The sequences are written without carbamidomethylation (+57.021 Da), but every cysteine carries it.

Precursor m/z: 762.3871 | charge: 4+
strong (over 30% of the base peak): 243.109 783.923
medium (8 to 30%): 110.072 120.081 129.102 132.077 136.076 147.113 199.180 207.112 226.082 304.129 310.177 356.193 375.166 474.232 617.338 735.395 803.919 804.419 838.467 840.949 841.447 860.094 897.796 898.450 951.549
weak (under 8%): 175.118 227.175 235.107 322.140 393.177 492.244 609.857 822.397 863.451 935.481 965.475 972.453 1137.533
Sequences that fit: {"NQLILEDYRAAH(+15.99)PEDFVRPPPVYYK": "speculative"}
Precursor neutral mass: 3045.519 Da
Matched peaks:
110.07,immonium H
120.08,immonium F
129.10,y1-H2O+
136.08,immonium Y
147.11,y1+
226.08,b2-NH3+
243.11,b2+
310.18,y2+
356.19,b3+
803.92,y13++
804.42,y13++ isotope
822.40,y20+++
860.09,y21+++
897.80,y22+++
935.48,y23+++
972.45,b8-NH3+

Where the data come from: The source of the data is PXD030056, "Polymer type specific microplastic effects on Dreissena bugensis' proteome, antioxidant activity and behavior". The biological material was derived from Dreissena rostriformis bugensis. Enzyme used for proteolysis: trypsin. Spectrometer: Q Exactive HF-X.